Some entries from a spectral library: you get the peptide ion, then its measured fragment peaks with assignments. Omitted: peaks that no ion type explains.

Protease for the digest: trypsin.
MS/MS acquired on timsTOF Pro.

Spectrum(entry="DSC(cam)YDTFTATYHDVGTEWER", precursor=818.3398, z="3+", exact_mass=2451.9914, peaks=[
    (2090.9019, 100, "y17"),
    (1927.8408, 91, "y16"),
    (2250.9370, 82, "y18"),
    (1812.8131, 41, "y15"),
    (1711.7649, 36, "y14"),
    (1564.6982, 34, "y13"),
    (345.0840, 22, "b3-H2O"),
    (2232.9167, 16, "y18-H2O"),
    (1909.8265, 15, "y16-H2O"),
    (1392.6155, 14, "y11"),
    (2072.8882, 12, "y17-H2O"),
    (777.3483, 12, "y6"),
    (1128.5059, 10, "y9"),
    (732.3282, 9, "y12++"),
    (991.4492, 9, "y8"),
    (363.0934, 7, "b3"),
    (439.1284, 6, "internal-C(cam)YD"),
    (876.4181, 5, "y7"),
    (641.1879, 5, "b5"),
    (564.7559, 5, "y9++"),
    (490.2413, 4, "y3"),
    (526.1595, 4, "b4"),
    (619.2789, 4, "y4"),
    (2337.9792, 3, "y19"),
    (646.2881, 3, "y10++"),
    (1794.8105, 3, "y15-H2O"),
    (858.4004, 2, "y7-H2O"),
    (1292.5660, 2, "y10 M+1"),
    (742.2326, 1, "b6"),
    (773.8480, 1, "y13-H2O++"),
    (1291.5623, 1, "y10"),
    (637.2771, 1, "y10-H2O++")
])
ID confidence: confident, 99%

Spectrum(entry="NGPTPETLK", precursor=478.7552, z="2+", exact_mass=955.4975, peaks=[
    (688.3834, 100, "y6"),
    (587.3379, 87, "y5"),
    (842.4540, 40, "y8"),
    (785.4395, 29, "y7"),
    (269.1219, 24, "b3"),
    (361.2422, 21, "y3")
])
ID confidence: confident, 99%

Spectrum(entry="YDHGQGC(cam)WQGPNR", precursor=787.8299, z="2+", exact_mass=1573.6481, peaks=[
    (1574.6511, 100, "parent"),
    (1296.5612, 18, "y11"),
    (974.4326, 6, "y8"),
    (443.2356, 3, "y4"),
    (571.2916, 3, "y5"),
    (1160.5060, 3, "y10 M+1"),
    (800.2690, 3, "b7-H2O"),
    (1159.5079, 2, "y10"),
    (917.4069, 1, "y7"),
    (1102.4994, 1, "y9"),
    (473.1776, 1, "b4"),
    (757.3668, 1, "y6")
])
ID confidence: confident, 99%